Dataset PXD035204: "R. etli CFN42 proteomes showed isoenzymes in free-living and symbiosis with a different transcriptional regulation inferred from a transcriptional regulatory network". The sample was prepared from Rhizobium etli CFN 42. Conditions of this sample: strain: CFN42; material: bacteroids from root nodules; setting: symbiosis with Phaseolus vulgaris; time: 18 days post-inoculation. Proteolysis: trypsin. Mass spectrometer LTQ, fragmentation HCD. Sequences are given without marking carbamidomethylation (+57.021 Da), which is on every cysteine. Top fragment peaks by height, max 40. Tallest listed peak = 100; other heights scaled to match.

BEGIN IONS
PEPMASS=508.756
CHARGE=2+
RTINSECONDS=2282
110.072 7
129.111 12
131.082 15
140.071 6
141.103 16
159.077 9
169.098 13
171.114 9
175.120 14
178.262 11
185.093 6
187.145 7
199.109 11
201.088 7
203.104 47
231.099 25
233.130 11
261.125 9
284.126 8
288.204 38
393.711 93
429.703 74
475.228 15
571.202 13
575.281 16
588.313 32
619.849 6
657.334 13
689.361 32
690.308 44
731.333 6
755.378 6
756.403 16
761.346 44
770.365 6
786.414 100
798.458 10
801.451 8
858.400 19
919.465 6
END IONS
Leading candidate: TEPTLNEGR (high)
Chemical formula: C41H69N13O17
Calculated monoisotopic mass: 1015.4934 Da
Cleavages seen: 5 of 8
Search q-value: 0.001
Organism: Rhizobium etli
Measured neutral mass: 1015.497 Da
Order not fixed by the main ion series: T1-E2, N6-G8
Peak annotations:
175.120 → y1 +R
475.228 → y4 +NEG
588.313 → y5 +L
689.361 → y6 +T
786.414 → y7 +P
393.711 → y7^2
231.099 → b2 +TE
203.104 → a2
171.114 → internal-PT-CO
199.109 → internal-PT